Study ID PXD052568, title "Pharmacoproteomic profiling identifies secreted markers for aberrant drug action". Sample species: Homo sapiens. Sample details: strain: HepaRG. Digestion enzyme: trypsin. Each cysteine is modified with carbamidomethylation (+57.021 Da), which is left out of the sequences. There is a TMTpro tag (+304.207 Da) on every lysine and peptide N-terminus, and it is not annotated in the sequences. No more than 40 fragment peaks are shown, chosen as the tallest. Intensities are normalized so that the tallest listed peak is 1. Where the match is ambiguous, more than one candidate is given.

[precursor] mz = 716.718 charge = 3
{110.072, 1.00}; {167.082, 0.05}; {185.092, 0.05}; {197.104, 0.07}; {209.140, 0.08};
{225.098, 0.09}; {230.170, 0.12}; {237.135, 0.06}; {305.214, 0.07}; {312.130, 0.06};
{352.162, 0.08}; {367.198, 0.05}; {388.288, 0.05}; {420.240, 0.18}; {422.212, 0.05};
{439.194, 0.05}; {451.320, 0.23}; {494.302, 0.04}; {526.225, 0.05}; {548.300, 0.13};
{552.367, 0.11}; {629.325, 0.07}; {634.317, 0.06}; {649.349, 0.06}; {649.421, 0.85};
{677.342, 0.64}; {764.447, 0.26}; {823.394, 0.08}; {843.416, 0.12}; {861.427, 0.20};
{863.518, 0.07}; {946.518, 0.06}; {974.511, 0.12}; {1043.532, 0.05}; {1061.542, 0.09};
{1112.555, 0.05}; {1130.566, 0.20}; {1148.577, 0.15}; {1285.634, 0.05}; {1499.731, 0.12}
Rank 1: DQEPSLSSHVDPTK
Probability: 0.99
Runners-up: none in contention
Calculated monoisotopic mass: 2147.1356 Da
Share of listed intensity explained: 91%
Bonds covered: 12 of 13
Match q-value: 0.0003
Protein's organism: Homo sapiens
Order not fixed by the main ion series: P4-S5
Peak annotations: y(1) (451.32) | y(2) (552.37) | y(3) (649.42) | y(4) (764.45) | y(5) (863.52) | b(1) (420.24) | b(2) (548.30) | b(3) (677.34) | b(5) (861.43) | b(6) (974.51) | b(7) (1061.54) | b(8) (1148.58) | b(9) (1285.63) | b(11) (1499.73) | b(5)-H2O (843.42) | b(7)-H2O (1043.53) | b(8)-H2O (1130.57) | b(9)-H2O(2+) (634.32) | a(3) (649.35) | a(6) (946.52) | int. PS-H2O (167.08) | int. PS (185.09) | int. SH-CO (197.10) | int. HV-CO (209.14) | int. SH (225.10) | int. HV (237.14) | int. SSH (312.13) | int. HVD (352.16) | int. SHVD (439.19) | immonium H (110.07) | intact tag (305.21)